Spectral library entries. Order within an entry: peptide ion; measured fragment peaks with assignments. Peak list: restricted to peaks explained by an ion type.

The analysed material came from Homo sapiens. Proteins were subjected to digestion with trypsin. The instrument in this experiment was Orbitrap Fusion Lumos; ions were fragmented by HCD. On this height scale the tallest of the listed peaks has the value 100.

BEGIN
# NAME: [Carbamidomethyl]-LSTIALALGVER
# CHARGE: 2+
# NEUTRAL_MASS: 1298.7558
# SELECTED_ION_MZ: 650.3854
#m/z	intensidad	asignación
143.117	82.0	a1
175.118	9.1	y1
185.127	6.3	int. IA
197.127	4.1	int. TI-H2O
215.136	4.6	int. TI
230.148	18.8	a2
240.133	21.0	b2-H2O
258.143	22.5	b2
341.180	35.3	b3-H2O
359.191	7.3	b3
403.228	5.3	y3
454.263	11.1	b4-H2O
460.249	22.4	y4
472.274	8.7	b4
543.310	18.4	b5
573.333	25.7	y5
644.369	48.1	y6
656.392	8.2	b6
757.453	52.0	y7
828.489	100.0	y8
941.572	35.8	y9
1042.619	83.8	y10
1129.650	33.8	y11
END
P(correct): 85%

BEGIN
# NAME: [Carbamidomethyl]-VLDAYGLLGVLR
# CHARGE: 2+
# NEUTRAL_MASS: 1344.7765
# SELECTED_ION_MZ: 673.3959
#m/z	intensidad	asignación
129.101	39.5	a1
242.185	68.3	a2
270.181	8.4	b2
300.152	7.4	int. LDA
385.206	23.5	b3
444.291	8.5	y4
456.242	14.4	b4
727.480	18.5	y7
890.537	18.8	y8
961.580	15.8	y9
1076.603	100.0	y10
1189.687	13.5	y11
END
P(correct): 85%